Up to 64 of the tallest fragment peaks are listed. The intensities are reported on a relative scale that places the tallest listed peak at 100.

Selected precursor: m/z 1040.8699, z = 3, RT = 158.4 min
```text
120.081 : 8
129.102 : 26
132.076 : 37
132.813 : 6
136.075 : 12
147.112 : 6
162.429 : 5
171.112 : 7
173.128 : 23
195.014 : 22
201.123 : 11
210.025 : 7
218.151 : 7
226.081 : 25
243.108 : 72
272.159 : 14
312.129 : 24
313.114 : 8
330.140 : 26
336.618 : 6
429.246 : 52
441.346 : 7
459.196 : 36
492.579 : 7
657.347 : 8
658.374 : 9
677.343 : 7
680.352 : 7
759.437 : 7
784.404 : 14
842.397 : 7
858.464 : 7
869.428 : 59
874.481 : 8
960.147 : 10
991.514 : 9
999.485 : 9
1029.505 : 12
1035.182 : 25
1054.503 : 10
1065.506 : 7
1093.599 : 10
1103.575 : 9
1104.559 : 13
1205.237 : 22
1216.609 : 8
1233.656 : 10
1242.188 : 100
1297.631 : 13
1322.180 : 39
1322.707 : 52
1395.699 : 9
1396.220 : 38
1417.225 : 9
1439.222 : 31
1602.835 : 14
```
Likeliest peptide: NQSFC[+57.0215]PTVNLDKLWTLVSEQTRVNAAK via the M+1 peak (probable, 90%)
Calculated monoisotopic mass: 3118.5870 Da | Intensity explained: 47% | Protein match: Large ribosomal subunit protein uL15 (RPL27A, P46776) | Protein positions: 66-92 | Stretches of unproven order: N1-Q2, P6-V8, N9-K12, W14-T15, L16-V17, S18-Q20, T21-A25
Fragment ions:
```text
120.081 : 8 F immonium
129.102 : 26 y1-H2O+
132.076 : 37 ?
132.813 : 6 ?
136.075 : 12 ?
147.112 : 6 y1+
162.429 : 5 ?
171.112 : 7 ?
173.128 : 23 ?
195.014 : 22 ?
201.123 : 11 y2-NH3+
210.025 : 7 ?
218.151 : 7 y2+
226.081 : 25 b2-NH3+
243.108 : 72 b2+
272.159 : 14 y3-NH3+
312.129 : 24 b3-H2O+
313.114 : 8 b3-NH3+
330.140 : 26 b3+
336.618 : 6 ?
429.246 : 52 ?
441.346 : 7 ?
459.196 : 36 b4-H2O+
492.579 : 7 ?
657.347 : 8 ?
658.374 : 9 y12++
677.343 : 7 ?
680.352 : 7 ?
759.437 : 7 y7+
784.404 : 14 ?
842.397 : 7 ?
858.464 : 7 y15++
869.428 : 59 ?
874.481 : 8 ?
960.147 : 10 ?
991.514 : 9 ?
999.485 : 9 ?
1029.505 : 12 ?
1035.182 : 25 ?
1054.503 : 10 ?
1065.506 : 7 ?
1093.599 : 10 y19++
1103.575 : 9 y10+
1104.559 : 13 ?
1205.237 : 22 ?
1216.609 : 8 ?
1233.656 : 10 y22-NH3++
1242.188 : 100 y22++
1297.631 : 13 ?
1322.180 : 39 y23++
1322.707 : 52 ?
1395.699 : 9 ?
1396.220 : 38 ?
1417.225 : 9 ?
1439.222 : 31 y25++
1602.835 : 14 y14+
```

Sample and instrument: Organism: Homo sapiens. Conditions of this sample: material: UPS1 protein standard spike-in; dose: 100 fmol UPS1; method: Q Exactive shotgun LC-MS/MS. Digestion enzyme: trypsin. Fragment ions were generated by HCD.